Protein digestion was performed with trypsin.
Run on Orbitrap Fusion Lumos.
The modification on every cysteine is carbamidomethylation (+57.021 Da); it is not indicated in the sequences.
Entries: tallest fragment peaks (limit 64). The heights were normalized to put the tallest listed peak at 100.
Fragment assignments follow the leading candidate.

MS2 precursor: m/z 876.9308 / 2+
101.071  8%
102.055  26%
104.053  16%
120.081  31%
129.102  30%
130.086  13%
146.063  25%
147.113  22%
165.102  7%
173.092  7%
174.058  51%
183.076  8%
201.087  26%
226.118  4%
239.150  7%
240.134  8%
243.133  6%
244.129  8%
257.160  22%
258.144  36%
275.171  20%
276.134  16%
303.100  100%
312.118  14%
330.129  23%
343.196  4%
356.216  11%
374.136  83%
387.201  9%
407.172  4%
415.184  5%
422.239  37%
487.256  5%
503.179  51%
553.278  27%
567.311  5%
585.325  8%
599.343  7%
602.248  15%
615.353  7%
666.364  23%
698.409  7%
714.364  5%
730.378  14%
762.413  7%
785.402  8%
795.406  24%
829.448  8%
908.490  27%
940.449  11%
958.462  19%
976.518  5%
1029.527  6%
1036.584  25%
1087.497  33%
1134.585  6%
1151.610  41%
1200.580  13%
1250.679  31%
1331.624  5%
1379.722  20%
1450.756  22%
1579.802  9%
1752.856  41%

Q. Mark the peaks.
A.
147.113 → y1 +K
275.171 → y2 +Q
422.239 → y3 +F
553.278 → y4 +M
666.364 → y5 +L
795.406 → y6 +E
908.490 → y7 +L
1036.584 → y8 +K
1151.610 → y9 +D
1250.679 → y10 +V
1379.722 → y11 +E
1450.756 → y12 +A
1579.802 → y13 +E
174.058 → b1 +(ac)-M
303.100 → b2 +E
374.136 → b3 +A
503.179 → b4 +E
602.248 → b5 +V
958.462 → b8 +DKL
1087.497 → b9 +E
1200.580 → b10 +L
1331.624 → b11 +M
129.102 → y1-H2O
130.086 → y1-NH3
257.160 → y2-H2O
258.144 → y2-NH3
1134.585 → y9-NH3
940.449 → b8-H2O
146.063 → a1
1752.856 → prec
173.092 → internal-EA-CO
183.076 → internal-EA-H2O
201.087 → internal-EA
243.133 → internal-LE
244.129 → internal-DK
276.134 → internal-FQ
312.118 → internal-EAE-H2O
330.129 → internal-EAE
343.196 → internal-VDK
356.216 → internal-LEL
407.172 → internal-MFQ
415.184 → internal-AEVD
487.256 → internal-LELM
101.071 → imm Q
102.055 → imm E
104.053 → imm M
120.081 → imm F

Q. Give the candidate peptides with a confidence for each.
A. (ac)-MEAEVDKLELMFQK
Certainty: 99%

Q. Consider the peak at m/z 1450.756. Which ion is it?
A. m/z 1450.756 represents y12, namely the last 12 residues (AEVDKLELMFQK), charge 1+.